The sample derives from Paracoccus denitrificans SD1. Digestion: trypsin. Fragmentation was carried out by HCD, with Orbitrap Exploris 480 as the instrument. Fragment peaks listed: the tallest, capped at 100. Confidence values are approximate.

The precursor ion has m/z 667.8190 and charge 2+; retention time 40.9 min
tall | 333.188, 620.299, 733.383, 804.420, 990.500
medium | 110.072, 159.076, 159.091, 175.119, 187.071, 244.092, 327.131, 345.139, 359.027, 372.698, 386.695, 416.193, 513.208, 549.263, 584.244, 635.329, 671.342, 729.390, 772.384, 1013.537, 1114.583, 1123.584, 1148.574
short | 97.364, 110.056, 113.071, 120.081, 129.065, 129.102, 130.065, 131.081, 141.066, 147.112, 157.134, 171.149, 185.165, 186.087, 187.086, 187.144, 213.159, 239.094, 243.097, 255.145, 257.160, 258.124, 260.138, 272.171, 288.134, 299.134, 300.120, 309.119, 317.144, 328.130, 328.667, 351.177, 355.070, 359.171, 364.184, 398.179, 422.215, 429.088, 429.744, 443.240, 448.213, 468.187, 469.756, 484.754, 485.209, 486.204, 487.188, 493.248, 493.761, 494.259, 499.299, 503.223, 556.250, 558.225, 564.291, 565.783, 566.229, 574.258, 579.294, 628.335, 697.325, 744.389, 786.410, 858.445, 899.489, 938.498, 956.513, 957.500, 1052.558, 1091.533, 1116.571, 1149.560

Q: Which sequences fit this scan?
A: {"GEGTWAIATDGTR": "firm"}

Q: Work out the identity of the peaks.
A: 175.119 y1 | 333.188 y3 | 448.213 y4 | 549.263 y5 | 620.299 y6 | 733.383 y7 | 804.420 y8 | 990.500 y9 | 1148.574 y11 | 187.071 b2 | 244.092 b3 | 345.139 b4 | 786.410 y8-H2O | 565.783 y11-H2O^2 | 327.131 b4-H2O | 513.208 b5-H2O | 584.244 b6-H2O | 697.325 b7-H2O | 159.076 a2 | 317.144 a4 | 258.124 int(WA) | 260.138 int(TW-CO) | 288.134 int(TW) | 359.171 int(TWA) | 416.193 int(GTWA) | 159.091 immonium W

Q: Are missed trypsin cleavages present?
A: None were missed.

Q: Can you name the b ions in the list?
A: b2, b3 and b4.